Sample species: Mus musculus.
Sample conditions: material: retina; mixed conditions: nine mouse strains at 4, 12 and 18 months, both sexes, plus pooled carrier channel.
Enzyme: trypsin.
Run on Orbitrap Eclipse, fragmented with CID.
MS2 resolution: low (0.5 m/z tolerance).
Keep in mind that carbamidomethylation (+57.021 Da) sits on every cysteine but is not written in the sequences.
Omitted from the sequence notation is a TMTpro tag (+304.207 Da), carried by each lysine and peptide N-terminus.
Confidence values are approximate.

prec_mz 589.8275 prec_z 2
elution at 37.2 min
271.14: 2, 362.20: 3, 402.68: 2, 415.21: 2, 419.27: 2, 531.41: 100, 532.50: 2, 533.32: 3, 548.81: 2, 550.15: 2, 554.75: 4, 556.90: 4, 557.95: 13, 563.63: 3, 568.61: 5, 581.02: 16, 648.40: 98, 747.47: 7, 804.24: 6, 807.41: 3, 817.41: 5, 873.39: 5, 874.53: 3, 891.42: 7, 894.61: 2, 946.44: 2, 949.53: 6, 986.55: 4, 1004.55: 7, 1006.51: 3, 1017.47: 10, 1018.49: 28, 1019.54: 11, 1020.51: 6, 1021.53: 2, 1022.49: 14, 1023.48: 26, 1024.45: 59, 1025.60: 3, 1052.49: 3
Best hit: GGGGDVGSLR
Confidence: 0.99
Modifications: only the fixed ones; Chemical formula: C42[13C]7H84N14[15N]2O17; Share of listed intensity explained: 54%; Bond coverage: 7 of 9; From protein: Tubby-related protein 1 (Tulp1, Q9Z273); Protein positions: 392-401; Neutral mass: 1177.640 Da
Matched peaks:
ion	m/z
y(5)	531.41
b(5)	648.40
p-H2O++	581.02
b(6)	747.47
b(8)	891.42
b(9)	1004.55
y(9)	817.41
b(8)-H2O	873.39
b(9)-H2O	986.55
b(4)	533.32
b(8)-H2O iso1	874.53
b(1)	362.20
y(5) iso1	532.50
b(2)	419.27
y(4)-NH3	415.21